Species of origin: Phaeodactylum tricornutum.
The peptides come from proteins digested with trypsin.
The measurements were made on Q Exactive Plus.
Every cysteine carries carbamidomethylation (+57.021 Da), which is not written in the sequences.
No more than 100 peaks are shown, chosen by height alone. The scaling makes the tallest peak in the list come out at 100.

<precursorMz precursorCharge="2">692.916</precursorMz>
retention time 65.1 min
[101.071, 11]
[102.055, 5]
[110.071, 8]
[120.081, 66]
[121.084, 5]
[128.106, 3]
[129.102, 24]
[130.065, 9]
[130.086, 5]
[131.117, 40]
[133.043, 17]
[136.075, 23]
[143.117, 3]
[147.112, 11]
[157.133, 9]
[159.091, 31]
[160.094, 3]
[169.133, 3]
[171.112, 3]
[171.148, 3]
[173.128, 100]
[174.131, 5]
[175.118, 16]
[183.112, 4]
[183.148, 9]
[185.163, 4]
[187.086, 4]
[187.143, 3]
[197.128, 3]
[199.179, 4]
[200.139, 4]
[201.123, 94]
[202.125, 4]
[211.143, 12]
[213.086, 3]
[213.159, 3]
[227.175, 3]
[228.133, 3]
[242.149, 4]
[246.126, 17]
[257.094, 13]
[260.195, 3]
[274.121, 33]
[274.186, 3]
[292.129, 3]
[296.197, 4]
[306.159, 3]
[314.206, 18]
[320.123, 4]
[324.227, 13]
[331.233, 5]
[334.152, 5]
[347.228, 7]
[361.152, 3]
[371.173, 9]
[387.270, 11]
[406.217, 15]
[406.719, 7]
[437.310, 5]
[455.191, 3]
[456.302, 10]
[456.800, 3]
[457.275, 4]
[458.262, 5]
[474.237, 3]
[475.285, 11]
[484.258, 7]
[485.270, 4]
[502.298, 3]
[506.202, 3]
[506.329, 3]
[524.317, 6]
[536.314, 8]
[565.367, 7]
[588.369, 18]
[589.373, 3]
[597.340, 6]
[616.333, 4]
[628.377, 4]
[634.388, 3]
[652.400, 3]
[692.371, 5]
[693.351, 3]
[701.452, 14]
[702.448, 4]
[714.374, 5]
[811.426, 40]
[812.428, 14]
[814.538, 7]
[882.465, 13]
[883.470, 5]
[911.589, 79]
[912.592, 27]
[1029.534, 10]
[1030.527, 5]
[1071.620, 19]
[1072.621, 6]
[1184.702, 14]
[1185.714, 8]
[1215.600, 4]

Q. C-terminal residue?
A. Lysine (K)

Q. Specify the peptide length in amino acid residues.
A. It has 12 residues.

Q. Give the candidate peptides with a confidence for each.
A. TVLCPLLLQSLK
P(correct): 0.99
Other possibilities: none

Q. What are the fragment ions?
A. 173.13 (a2), 201.12 (b2), 911.59 (y8), 274.12 (int. LC), 912.59 (y8 M+1), 129.10 (y1-H2O), 1071.62 (y9), 314.21 (b3), 588.37 (y5), 133.04 (imm(C(cam))), 246.13 (int. LC-CO), 701.45 (y6), 1184.70 (y10), 324.23 (int. PLL), 211.14 (int. PL), 475.29 (y4), 147.11 (y1), 101.07 (imm(Q)), 456.30 (y8^2+), 371.17 (int. LCP), 183.15 (int. PL-CO), 536.31 (y9^2+), 1185.71 (y10 M+1), 484.26 (int. LCPL), 565.37 (int. PLLLQ), 347.23 (y3), 814.54 (y7), 1072.62 (y9 M+1), 130.09 (y1-NH3), 458.26 (y4-NH3), 174.13 (a2 M+1), 437.31 (int. PLLL), 296.20 (b3-H2O), 183.11 (b2-H2O), 457.28 (y4-H2O), 202.13 (b2 M+1), 199.18 (int. LL-CO), 242.15 (int. LQ), 185.16 (int. VL-CO), 652.40 (int. PLLLQS), 260.20 (y2), 227.18 (int. LL), 213.16 (int. VL), 456.80 (y8^2+ M+1), 589.37 (y5 M+1), 474.24 (b4)

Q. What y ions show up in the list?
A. y1, y2, y3, y4, y5, y6, y7, y8, y9 and y10.

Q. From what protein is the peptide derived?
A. TOG domain-containing protein (PHATRDRAFT_44942, B7FW69), residues 267 to 278.

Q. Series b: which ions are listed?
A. b2, b3 and b4.

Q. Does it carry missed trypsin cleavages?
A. Zero missed sites.